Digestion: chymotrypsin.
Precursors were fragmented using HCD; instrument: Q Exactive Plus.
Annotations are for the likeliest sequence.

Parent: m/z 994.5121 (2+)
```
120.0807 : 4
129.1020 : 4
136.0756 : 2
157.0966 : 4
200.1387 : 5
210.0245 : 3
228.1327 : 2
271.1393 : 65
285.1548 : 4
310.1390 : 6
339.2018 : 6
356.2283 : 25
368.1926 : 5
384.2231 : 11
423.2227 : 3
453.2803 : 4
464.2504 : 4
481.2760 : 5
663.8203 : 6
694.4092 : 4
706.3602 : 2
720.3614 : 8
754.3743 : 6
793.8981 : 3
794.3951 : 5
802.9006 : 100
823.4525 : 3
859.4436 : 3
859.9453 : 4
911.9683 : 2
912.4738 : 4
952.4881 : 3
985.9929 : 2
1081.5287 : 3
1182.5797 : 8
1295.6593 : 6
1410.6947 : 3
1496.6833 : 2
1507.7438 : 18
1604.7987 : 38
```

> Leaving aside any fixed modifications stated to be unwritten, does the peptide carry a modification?
Negative.

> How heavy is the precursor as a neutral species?
1987.010 Da. Working: subtract the proton mass 1.00728 from the m/z, then multiply by 2.

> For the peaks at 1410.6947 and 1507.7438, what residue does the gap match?
Between the peaks lies a gap of 97.0491, matching proline (P), for which the residue mass is 97.0528.

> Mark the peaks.
120.0807 [F immonium], 129.1020 [a2], 157.0966 [b2], 200.1387 [NL-CO internal], 228.1327 [NL internal], 271.1393 [b3], 285.1548 [GNL internal], 310.1390 [PPD internal], 356.2283 [a4], 384.2231 [b4], 423.2227 [LPPD internal], 453.2803 [a5], 464.2504 [b5-NH3], 481.2760 [b5], 694.4092 [y5], 754.3743 [y12(2+)], 793.8981 [y13-H2O(2+)], 794.3951 [y13-NH3(2+)], 802.9006 [y13(2+)], 823.4525 [y6], 859.4436 [y14(2+)], 859.9453 [y14(2+) iso1], 911.9683 [b16(2+)], 912.4738 [b16(2+) iso1], 952.4881 [y7], 985.9929 [p-NH3(2+)], 1081.5287 [y8], 1182.5797 [y9], 1295.6593 [y10], 1410.6947 [y11], 1507.7438 [y12], 1604.7987 [y13]

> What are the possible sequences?
VGNLPPDITEEEMRKLF
Match probability: 0.99
Lower-ranked matches: -

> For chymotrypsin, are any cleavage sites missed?
It contains 1, located after L16.